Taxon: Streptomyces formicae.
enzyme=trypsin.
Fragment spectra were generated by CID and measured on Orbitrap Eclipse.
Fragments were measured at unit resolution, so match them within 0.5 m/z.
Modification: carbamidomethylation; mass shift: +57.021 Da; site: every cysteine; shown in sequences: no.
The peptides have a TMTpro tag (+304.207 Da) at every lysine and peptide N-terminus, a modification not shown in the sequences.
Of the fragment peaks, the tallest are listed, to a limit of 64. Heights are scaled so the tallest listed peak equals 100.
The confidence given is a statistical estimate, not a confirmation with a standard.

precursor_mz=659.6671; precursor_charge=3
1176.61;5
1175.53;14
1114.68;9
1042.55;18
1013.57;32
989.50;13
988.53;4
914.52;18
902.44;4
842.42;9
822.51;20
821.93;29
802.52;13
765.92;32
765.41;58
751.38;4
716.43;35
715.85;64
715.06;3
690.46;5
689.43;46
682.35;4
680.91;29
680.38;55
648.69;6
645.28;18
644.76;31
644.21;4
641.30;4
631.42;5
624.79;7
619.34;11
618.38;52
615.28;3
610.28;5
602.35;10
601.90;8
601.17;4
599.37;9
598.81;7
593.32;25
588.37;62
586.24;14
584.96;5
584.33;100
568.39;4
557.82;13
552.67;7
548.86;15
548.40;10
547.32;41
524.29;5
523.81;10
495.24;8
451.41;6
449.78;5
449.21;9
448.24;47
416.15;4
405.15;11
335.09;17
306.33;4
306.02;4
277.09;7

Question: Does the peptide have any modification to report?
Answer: No.

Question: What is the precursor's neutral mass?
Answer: 1975.979 Da. Working: subtract the proton mass 1.00728 from the m/z, then multiply by 3.

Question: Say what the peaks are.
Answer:
* 335.09 = y2+ +CR
* 448.24 = y3+ +I
* 547.32 = y4+ +V
* 618.38 = y5+ +A
* 689.43 = y6+ +A
* 802.52 = y7+ +L
* 988.53 = y9+ +GE
* 568.39 = y10++ +F
* 682.35 = b3+ +FTE
* 842.42 = b4+ +C
* 989.50 = b5+ +F
* 523.81 = b6++ +G
* 1175.53 = b7+ +E
* 588.37 = b7++
* 644.76 = b8++ +L
* 680.38 = b9++ +A
* 715.85 = b10++ +A
* 765.41 = b11++ +V
* 821.93 = b12++ +I
* 914.52 = y8-NH3+
* 449.21 = y3+ M+1
* 548.40 = y4+ M+1
* 619.34 = y5+ M+1
* 690.46 = y6+ M+1
* 1176.61 = b7+ M+1

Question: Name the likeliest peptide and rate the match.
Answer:
#1 FTECFGELAAVICR, 99%